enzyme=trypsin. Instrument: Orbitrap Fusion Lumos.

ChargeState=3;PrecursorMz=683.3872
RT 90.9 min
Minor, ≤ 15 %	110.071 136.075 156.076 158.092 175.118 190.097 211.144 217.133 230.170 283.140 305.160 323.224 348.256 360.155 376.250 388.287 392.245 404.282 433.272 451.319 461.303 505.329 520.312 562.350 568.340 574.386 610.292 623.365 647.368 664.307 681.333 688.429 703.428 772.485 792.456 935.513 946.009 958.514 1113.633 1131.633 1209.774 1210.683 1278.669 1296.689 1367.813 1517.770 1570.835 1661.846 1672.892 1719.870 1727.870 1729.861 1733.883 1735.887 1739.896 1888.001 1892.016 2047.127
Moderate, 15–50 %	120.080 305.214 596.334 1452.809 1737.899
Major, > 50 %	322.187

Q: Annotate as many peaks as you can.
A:
y1 175.118
y2 322.187
y5 681.333
y6 1113.633
y9 1452.809
y11 1672.892
b1 376.250
b2 433.272
b3 596.334
b6 935.513
b7 1367.813
y1-NH3 158.092
y2-NH3 305.160
y5-NH3 664.307
a1 348.256
a3 568.340
internal PL 211.144
internal PFD 360.155
internal EK[+304.2071] 562.350
internal PLEK[+304.2071] 772.485
internal K[+304.2071]PFD 792.456
immonium F 120.080
immonium Y 136.075
tag ion 305.214

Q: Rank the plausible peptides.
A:
1. [+304.2071]-AGYPLEK[+304.2071]PFDFR (99%)

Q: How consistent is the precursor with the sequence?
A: The computed m/z is 683.3869; the error is therefore +0.5 ppm.